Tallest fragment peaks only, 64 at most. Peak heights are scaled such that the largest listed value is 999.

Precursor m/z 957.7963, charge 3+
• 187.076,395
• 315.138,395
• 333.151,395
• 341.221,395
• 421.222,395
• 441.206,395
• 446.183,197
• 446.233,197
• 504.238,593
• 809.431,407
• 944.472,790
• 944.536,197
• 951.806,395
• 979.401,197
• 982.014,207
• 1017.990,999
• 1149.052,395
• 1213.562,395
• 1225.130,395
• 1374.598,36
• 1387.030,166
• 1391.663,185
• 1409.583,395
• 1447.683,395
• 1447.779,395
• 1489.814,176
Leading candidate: GAGFLEDFFPDDLSDEDIATVNSLKR
How sure: low, 60%
Close rivals: anything else, low, 40%
Identified fragments: 944.472 -> y17 2+; 1017.990 -> y18 2+; 1149.052 -> y20 2+; 1213.562 -> y21 2+; 333.151 -> b4; 446.233 -> b5; 315.138 -> b4-H2O

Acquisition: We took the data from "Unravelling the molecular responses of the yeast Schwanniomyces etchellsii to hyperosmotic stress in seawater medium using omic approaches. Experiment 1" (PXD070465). The sample: organism: Schwanniomyces etchellsii; strain: CECT 11406; material: yeast cells. For digestion, trypsin was used. The experiment used TripleTOF 6600+ as its mass spectrometer.